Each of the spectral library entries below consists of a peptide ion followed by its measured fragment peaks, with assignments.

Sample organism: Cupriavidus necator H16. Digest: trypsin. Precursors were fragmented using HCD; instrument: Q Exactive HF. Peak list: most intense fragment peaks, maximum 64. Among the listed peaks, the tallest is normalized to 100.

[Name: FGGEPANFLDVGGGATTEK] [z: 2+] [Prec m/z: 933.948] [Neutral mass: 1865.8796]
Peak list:
MZ 141.102; I 12; ion internal PA-CO
MZ 147.113; I 11; ion y1
MZ 169.097; I 20; ion internal PA
MZ 187.071; I 25; ion internal GE
MZ 205.097; I 23; ion b2
MZ 211.366; I 8
MZ 215.139; I 9
MZ 240.097; I 6
MZ 243.134; I 23
MZ 244.093; I 19; ion internal GGE
MZ 258.145; I 13; ion y2-H2O
MZ 262.119; I 50; ion b3
MZ 276.155; I 8; ion y2
MZ 283.140; I 39; ion internal PAN
MZ 284.124; I 9; ion internal GEP
MZ 363.166; I 34; ion a4
MZ 377.203; I 16; ion y3
MZ 391.161; I 40; ion b4
MZ 402.214; I 14
MZ 429.197; I 14
MZ 430.208; I 24; ion internal PANF
MZ 478.251; I 17; ion y4
MZ 526.266; I 6
MZ 541.241; I 6; ion b6-H2O
MZ 542.283; I 7
MZ 543.291; I 12; ion internal PANFL
MZ 549.289; I 6; ion y5
MZ 558.241; I 13
MZ 559.252; I 17; ion b6
MZ 600.334; I 7
MZ 606.310; I 11; ion y6
MZ 628.273; I 11
MZ 656.267; I 21; ion b7-NH3
MZ 658.320; I 22; ion internal PANFLD
MZ 663.331; I 25; ion y7
MZ 671.325; I 12
MZ 673.292; I 11; ion b7
MZ 697.388; I 83
MZ 720.352; I 100; ion y8
MZ 729.867; I 6; ion y15-H2O^2
MZ 730.357; I 10; ion y15-NH3^2
MZ 738.870; I 86; ion y15^2
MZ 742.361; I 9
MZ 757.388; I 8
MZ 803.332; I 10; ion b8-NH3
MZ 819.421; I 60; ion y9
MZ 820.359; I 8; ion b8
MZ 820.434; I 18
MZ 828.429; I 19
MZ 899.469; I 12
MZ 916.426; I 7; ion b9-NH3
MZ 925.440; I 6; ion parent-NH3^2
MZ 1014.493; I 40
MZ 1047.532; I 86; ion y11
MZ 1085.529; I 34
MZ 1109.524; I 8
MZ 1194.601; I 54; ion y12
MZ 1198.615; I 16
MZ 1308.644; I 41; ion y13
MZ 1327.662; I 10
MZ 1379.684; I 18; ion y14
MZ 1459.721; I 6
MZ 1476.734; I 84; ion y15
MZ 1513.732; I 7
Confidence: 0.99

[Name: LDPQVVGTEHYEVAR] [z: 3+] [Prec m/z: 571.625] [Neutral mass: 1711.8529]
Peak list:
MZ 120.081; I 7
MZ 129.102; I 10
MZ 136.076; I 11; ion imm. Y
MZ 143.118; I 22
MZ 147.113; I 7
MZ 155.081; I 12
MZ 157.134; I 9
MZ 171.113; I 8
MZ 171.149; I 11
MZ 173.092; I 41
MZ 173.129; I 17
MZ 175.119; I 20; ion y1
MZ 183.113; I 16
MZ 198.124; I 15
MZ 200.139; I 7
MZ 201.087; I 28
MZ 201.124; I 28; ion a2
MZ 209.482; I 25
MZ 226.119; I 75
MZ 228.134; I 8
MZ 229.119; I 22; ion b2
MZ 242.149; I 12
MZ 246.156; I 11; ion y2
MZ 258.109; I 32
MZ 301.150; I 11
MZ 325.187; I 33; ion internal PQV
MZ 329.146; I 12
MZ 345.225; I 7; ion y3
MZ 387.698; I 14; ion y6^2
MZ 424.255; I 7; ion internal PQVV
MZ 424.716; I 10
MZ 474.268; I 17; ion y4
MZ 489.913; I 19
MZ 495.588; I 100; ion y13^3
MZ 522.251; I 7; ion y9-H2O^2
MZ 527.331; I 39
MZ 531.255; I 40; ion y9^2
MZ 543.807; I 11
MZ 547.328; I 13
MZ 579.328; I 23
MZ 580.788; I 48; ion y10^2
MZ 604.841; I 17
MZ 630.322; I 55; ion y11^2
MZ 636.841; I 44
MZ 637.335; I 49; ion y5
MZ 655.426; I 12
MZ 661.383; I 14
MZ 685.345; I 12; ion y12-H2O^2
MZ 685.841; I 26; ion y12-NH3^2
MZ 693.383; I 26
MZ 694.347; I 14; ion y12^2
MZ 706.353; I 7
MZ 725.417; I 16
MZ 730.402; I 7
MZ 742.878; I 20; ion y13^2
MZ 757.412; I 27
MZ 762.372; I 10
MZ 774.387; I 13; ion y6
MZ 829.452; I 8
MZ 903.430; I 8; ion y7
MZ 1004.478; I 8; ion y8
MZ 1061.501; I 35; ion y9
MZ 1160.570; I 20; ion y10
MZ 1259.639; I 12; ion y11
Confidence: 0.99

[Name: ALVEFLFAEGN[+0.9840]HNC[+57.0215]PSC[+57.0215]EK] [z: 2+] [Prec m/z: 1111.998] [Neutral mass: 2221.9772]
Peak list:
MZ 157.134; I 19; ion a2
MZ 185.129; I 48; ion b2
MZ 229.118; I 23; ion internal VE
MZ 239.176; I 9
MZ 258.145; I 7; ion y2-H2O
MZ 261.160; I 9; ion internal FL
MZ 277.118; I 12; ion internal EF
MZ 284.197; I 36; ion b3
MZ 332.197; I 12; ion internal LFA
MZ 342.202; I 7; ion internal LVE
MZ 348.156; I 10; ion internal FAE
MZ 372.192; I 7; ion internal EFL-H2O
MZ 376.187; I 23; ion internal VEF
MZ 385.245; I 10; ion a4
MZ 390.202; I 10; ion internal EFL
MZ 413.239; I 47; ion b4
MZ 436.186; I 14; ion y3
MZ 443.229; I 11
MZ 447.223; I 12
MZ 461.240; I 26; ion internal LFAE
MZ 489.271; I 13; ion internal LVEF
MZ 515.287; I 16
MZ 523.218; I 7; ion y4
MZ 532.314; I 24; ion a5
MZ 560.308; I 58; ion b5
MZ 574.323; I 19
MZ 608.307; I 7
MZ 620.271; I 73; ion y5
MZ 628.370; I 11
MZ 645.400; I 11; ion a6
MZ 662.356; I 7
MZ 673.392; I 39; ion b6
MZ 707.376; I 11
MZ 721.390; I 9
MZ 775.805; I 12; ion y13^2
MZ 780.302; I 30; ion y6
MZ 820.462; I 17; ion b7
MZ 832.347; I 8; ion y14^2
MZ 891.498; I 11; ion b8
MZ 894.345; I 41; ion y7
MZ 905.880; I 11; ion y15^2
MZ 906.382; I 14; ion y15^2 M+1
MZ 931.336; I 8
MZ 970.401; I 11; ion y16^2
MZ 1019.939; I 8; ion y17^2
MZ 1031.403; I 88; ion y8
MZ 1102.990; I 12; ion parent-H2O^2
MZ 1146.430; I 38; ion y9
MZ 1185.445; I 10; ion y10-H2O
MZ 1203.452; I 90; ion y10
MZ 1314.484; I 21; ion y11-H2O
MZ 1329.648; I 10; ion b12
MZ 1332.495; I 56; ion y11
MZ 1385.522; I 13; ion y12-H2O
MZ 1386.518; I 14; ion y12-H2O M+1
MZ 1403.533; I 92; ion y12
MZ 1443.691; I 9; ion b13
MZ 1532.590; I 19; ion y13-H2O
MZ 1550.601; I 100; ion y13
MZ 1603.718; I 13; ion b14
MZ 1646.672; I 8; ion y14-NH3
MZ 1663.684; I 38; ion y14
MZ 1810.756; I 18; ion y15
MZ 1939.791; I 10; ion y16
Confidence: 0.98

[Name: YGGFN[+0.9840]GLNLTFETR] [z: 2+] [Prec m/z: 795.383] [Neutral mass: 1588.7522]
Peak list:
MZ 110.072; I 5
MZ 120.081; I 52; ion imm. F
MZ 129.102; I 4
MZ 131.118; I 5
MZ 133.043; I 3
MZ 136.076; I 44; ion imm. Y
MZ 143.118; I 4; ion internal GL-CO
MZ 147.113; I 5
MZ 169.134; I 3
MZ 171.113; I 4; ion internal GL
MZ 171.149; I 7
MZ 173.129; I 7
MZ 175.119; I 16; ion y1
MZ 177.103; I 15; ion internal GF-CO
MZ 183.149; I 4
MZ 193.097; I 6; ion a2
MZ 199.144; I 19
MZ 199.181; I 5
MZ 201.124; I 5
MZ 205.098; I 6; ion internal GF
MZ 221.092; I 26; ion b2
MZ 227.176; I 4
MZ 228.134; I 4; ion internal LN
MZ 234.124; I 4
MZ 262.118; I 4; ion internal GGF
MZ 274.122; I 8
MZ 276.167; I 27; ion y2
MZ 278.114; I 56; ion b3
MZ 312.228; I 15
MZ 317.218; I 4
MZ 320.125; I 5; ion internal GFN[+0.9840]
MZ 377.146; I 5; ion internal GGFN[+0.9840]
MZ 397.187; I 33; ion a4
MZ 405.210; I 15; ion y3
MZ 425.182; I 4; ion b4
MZ 513.340; I 13
MZ 540.210; I 5; ion b5
MZ 552.278; I 23; ion y4
MZ 583.301; I 4; ion y10^2
MZ 653.326; I 48; ion y5
MZ 656.830; I 8; ion y11^2
MZ 682.320; I 4
MZ 748.337; I 4
MZ 766.410; I 26; ion y6
MZ 786.378; I 4; ion parent-H2O^2
MZ 863.428; I 4; ion y7-NH3
MZ 869.509; I 6
MZ 880.453; I 52; ion y7
MZ 932.467; I 5
MZ 934.465; I 4
MZ 991.488; I 11
MZ 993.539; I 21; ion y8
MZ 1039.616; I 8
MZ 1045.549; I 4
MZ 1050.558; I 36; ion y9
MZ 1092.538; I 13
MZ 1147.573; I 6; ion y10-H2O
MZ 1148.566; I 8; ion y10-NH3
MZ 1163.574; I 17
MZ 1165.585; I 100; ion y10
MZ 1276.660; I 6
MZ 1312.653; I 6; ion y11
MZ 1369.680; I 8; ion y12
MZ 1426.699; I 9; ion y13
Confidence: 0.99

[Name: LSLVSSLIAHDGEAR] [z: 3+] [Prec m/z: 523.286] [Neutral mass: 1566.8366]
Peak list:
MZ 108.045; I 6
MZ 110.072; I 12; ion imm. H
MZ 120.081; I 22
MZ 125.108; I 6
MZ 128.107; I 4
MZ 129.066; I 4
MZ 129.102; I 8
MZ 130.086; I 5
MZ 136.076; I 9
MZ 143.118; I 5
MZ 147.113; I 6
MZ 155.118; I 8
MZ 173.129; I 59; ion a2
MZ 175.119; I 17; ion y1
MZ 183.113; I 10; ion b2-H2O
MZ 185.165; I 36; ion internal LV-CO
MZ 187.108; I 6; ion internal VS
MZ 199.181; I 5
MZ 201.124; I 61; ion b2
MZ 213.160; I 17; ion internal LV
MZ 226.119; I 4
MZ 246.156; I 29; ion y2
MZ 256.129; I 12
MZ 270.145; I 18; ion internal SSL-H2O
MZ 288.156; I 15; ion internal SSL
MZ 296.197; I 36; ion b3-H2O
MZ 300.192; I 8; ion internal SLV
MZ 314.207; I 10; ion b3
MZ 342.657; I 16; ion y6^2
MZ 369.213; I 11
MZ 378.175; I 14; ion y7^2
MZ 383.230; I 4
MZ 385.282; I 4
MZ 387.224; I 8; ion internal SLVS
MZ 401.239; I 11; ion internal SSLI
MZ 432.220; I 30; ion y4
MZ 434.717; I 19; ion y8^2
MZ 458.722; I 5
MZ 472.277; I 4
MZ 482.298; I 5; ion b5-H2O
MZ 491.260; I 12; ion y9^2
MZ 500.309; I 5; ion b5
MZ 516.257; I 4
MZ 534.775; I 16; ion y10^2
MZ 547.248; I 22; ion y5
MZ 569.331; I 4; ion b6-H2O
MZ 578.292; I 78; ion y11^2
MZ 592.255; I 4
MZ 618.821; I 5; ion y12-H2O^2
MZ 627.826; I 40; ion y12^2
MZ 634.360; I 4
MZ 684.306; I 50; ion y6
MZ 684.369; I 22; ion y13^2
MZ 686.347; I 4
MZ 691.325; I 5
MZ 727.884; I 22; ion y14^2
MZ 744.369; I 4
MZ 755.344; I 100; ion y7
MZ 829.405; I 4
MZ 868.428; I 50; ion y8
MZ 981.513; I 13; ion y9
MZ 1068.545; I 12; ion y10
MZ 1155.576; I 30; ion y11
MZ 1254.643; I 4; ion y12
Confidence: 0.99